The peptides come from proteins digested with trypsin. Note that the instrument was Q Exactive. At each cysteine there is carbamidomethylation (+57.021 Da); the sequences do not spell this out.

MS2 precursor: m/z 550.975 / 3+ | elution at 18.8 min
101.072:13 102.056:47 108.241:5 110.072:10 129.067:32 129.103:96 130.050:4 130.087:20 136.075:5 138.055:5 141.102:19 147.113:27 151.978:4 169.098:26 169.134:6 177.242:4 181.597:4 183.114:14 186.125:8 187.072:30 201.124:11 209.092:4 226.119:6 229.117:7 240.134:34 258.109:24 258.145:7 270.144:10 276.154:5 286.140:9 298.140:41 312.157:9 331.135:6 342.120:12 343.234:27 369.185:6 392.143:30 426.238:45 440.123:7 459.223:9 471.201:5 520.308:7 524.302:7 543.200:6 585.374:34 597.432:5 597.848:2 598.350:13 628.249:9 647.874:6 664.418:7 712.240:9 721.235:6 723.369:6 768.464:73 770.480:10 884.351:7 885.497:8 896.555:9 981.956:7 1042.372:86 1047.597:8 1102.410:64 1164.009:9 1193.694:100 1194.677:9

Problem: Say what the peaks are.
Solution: 147.113 (y1 +K), 343.234 (y3 +PV), 768.464 (y7), 896.555 (y8 +K), 1193.694 (y11 +PAE), 647.874 (y12^2 +T), 129.067 (b2 +AG), 258.109 (b3 +E), 129.103 (y1-H2O), 130.087 (y1-NH3), 101.072 (a2), 270.144 (int(TPA)), 286.140 (int(GEV)), 298.140 (int(PAE)), 426.238 (int(PAEK)), 102.056 (immonium E)

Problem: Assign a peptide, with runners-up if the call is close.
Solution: AGEVTPAEKPAEKPVK
Match confidence: 0.99

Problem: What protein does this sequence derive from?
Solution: Electron transport complex, RnfABCDGE type, G subunit (rnfG, A0A0B7GRV7, Treponema phagedenis), residues 189 to 204.